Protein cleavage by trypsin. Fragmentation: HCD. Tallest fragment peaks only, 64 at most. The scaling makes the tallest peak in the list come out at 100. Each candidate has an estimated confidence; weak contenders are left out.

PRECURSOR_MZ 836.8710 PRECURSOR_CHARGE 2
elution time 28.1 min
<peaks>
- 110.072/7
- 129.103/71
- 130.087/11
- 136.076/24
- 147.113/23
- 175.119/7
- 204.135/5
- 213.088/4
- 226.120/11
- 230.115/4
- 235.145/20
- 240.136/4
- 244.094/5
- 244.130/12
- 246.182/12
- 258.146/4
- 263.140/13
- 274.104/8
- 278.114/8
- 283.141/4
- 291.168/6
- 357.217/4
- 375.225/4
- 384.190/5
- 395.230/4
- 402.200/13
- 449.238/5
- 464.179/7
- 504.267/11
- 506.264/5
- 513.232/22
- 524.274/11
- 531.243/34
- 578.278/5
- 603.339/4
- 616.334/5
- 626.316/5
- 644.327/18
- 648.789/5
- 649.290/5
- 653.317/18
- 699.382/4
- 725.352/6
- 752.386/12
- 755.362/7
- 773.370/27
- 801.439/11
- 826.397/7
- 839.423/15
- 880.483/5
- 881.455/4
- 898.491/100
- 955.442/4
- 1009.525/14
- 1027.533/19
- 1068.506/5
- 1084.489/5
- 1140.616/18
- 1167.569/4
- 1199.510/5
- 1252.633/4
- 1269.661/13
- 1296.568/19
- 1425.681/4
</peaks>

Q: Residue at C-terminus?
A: Residue: lysine (K).

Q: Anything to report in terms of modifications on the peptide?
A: No, nothing to report.

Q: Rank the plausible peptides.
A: VYNPDEETFESSQK [almost certain]

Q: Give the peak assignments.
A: y(1) 147.113 | y(4) 449.238 | y(5) 578.278 | y(6) 725.352 | y(7) 826.397 | y(8) 955.442 | y(9) 1084.489 | y(10) 1199.510 | y(11) 1296.568 | y(11)++ 648.789 | b(2) 263.140 | y(1)-H2O 129.103 | y(1)-NH3 130.087 | y(2)-NH3 258.146 | a(2) 235.145 | Y immonium 136.076 | y(11)++ isotope 649.290
Probable co-eluting peptide: TGDKEIEPPTVEEVK (2+, m/z 835.93): y(2) 246.182 | b(3) 274.104 | y(3) 375.225 | b(4) 402.200 | y(4) 504.267 | b(5) 531.243 | y(5) 603.339 | b(6) 644.327 | b(7) 773.370 | y(7) 801.439 | y(8) 898.491 | y(9) 1027.533 | y(10) 1140.616 | y(11) 1269.661 | b(13) 1425.681